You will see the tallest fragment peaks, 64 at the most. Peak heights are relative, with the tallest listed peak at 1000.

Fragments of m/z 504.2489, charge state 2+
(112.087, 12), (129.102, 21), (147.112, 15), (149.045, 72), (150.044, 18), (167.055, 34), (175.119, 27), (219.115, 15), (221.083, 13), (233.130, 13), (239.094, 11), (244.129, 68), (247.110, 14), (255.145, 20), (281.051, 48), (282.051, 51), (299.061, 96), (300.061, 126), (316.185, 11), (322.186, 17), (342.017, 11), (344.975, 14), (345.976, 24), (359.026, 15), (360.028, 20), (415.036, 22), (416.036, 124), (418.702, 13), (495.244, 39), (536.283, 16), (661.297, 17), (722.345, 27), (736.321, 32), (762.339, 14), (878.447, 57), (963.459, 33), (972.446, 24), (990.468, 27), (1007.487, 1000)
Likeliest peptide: ERGEYTPR
Confidence in the match: 90%
Other candidates: nothing close
PTMs: none
Calculated mass: 1006.4832 Da
Explained intensity: 55%
Bond coverage: 5 of 7
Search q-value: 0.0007
Observed mass: 1006.483 Da
Order taken from the database: G3-E4, Y5-T6
Peak assignments:
112.087  imm(R-NH3)
175.119  y1+
255.145  y2-NH3+
495.244  precursor-H2O++
536.283  y4+
722.345  y6+
736.321  b6+
878.447  y7+
1007.487  precursor+

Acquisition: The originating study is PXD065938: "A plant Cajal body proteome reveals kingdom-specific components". Organism: Nicotiana benthamiana. Digested with trypsin. Multiply charged fragments may be listed at their singly charged m/z, since the data were charge-deconvoluted.